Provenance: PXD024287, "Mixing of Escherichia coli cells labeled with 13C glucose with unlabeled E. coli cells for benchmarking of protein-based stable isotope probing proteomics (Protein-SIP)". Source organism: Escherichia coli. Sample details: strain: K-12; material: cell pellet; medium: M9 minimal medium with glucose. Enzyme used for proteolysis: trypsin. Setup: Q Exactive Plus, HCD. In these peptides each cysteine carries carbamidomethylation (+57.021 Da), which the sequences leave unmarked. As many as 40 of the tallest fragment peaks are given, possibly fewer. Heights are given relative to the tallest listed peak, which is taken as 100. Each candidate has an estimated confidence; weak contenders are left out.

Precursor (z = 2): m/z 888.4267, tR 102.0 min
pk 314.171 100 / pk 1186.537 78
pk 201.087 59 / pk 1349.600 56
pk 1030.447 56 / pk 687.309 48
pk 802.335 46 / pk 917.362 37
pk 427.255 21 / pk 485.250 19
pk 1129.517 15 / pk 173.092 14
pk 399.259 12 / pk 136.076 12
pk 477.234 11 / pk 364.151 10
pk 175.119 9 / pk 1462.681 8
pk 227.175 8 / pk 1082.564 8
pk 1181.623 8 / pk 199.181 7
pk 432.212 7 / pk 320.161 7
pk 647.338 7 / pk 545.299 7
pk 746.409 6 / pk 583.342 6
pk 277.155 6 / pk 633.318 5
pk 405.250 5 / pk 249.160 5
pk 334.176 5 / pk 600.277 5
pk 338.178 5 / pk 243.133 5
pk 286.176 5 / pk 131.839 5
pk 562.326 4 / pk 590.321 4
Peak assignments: 314.171: b3, 1186.537: y10, 201.087: b2, 1349.600: y11, 1030.447: y8, 687.309: y5, 802.335: y6, 917.362: y7, 427.255: b4, 485.250: y3, 1129.517: y9, 173.092: a2, 399.259: a4, 136.076: imm. Y, 175.119: y1, 1462.681: y12, 227.175: int(LL), 199.181: int(LL-CO), 320.161: int(YGV), 647.338: b6, 746.409: b7, 277.155: int(LY), 249.160: int(LY-CO), 334.176: int(LYG), 600.277: y4, 338.178: y2, 243.133: int(EL), 286.176: a3, 562.326: a5, 590.321: b5
Interpretation: AELLYGVIDN(deam)SDFYR
Match confidence: confident, 99%
Calculated monoisotopic mass: 1774.8414 Da | Mass error: -1.4 ppm | Explained intensity: 90% | Bonds covered: 13 of 14 | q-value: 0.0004 | Species: Escherichia coli | Measured neutral mass: 1774.839 Da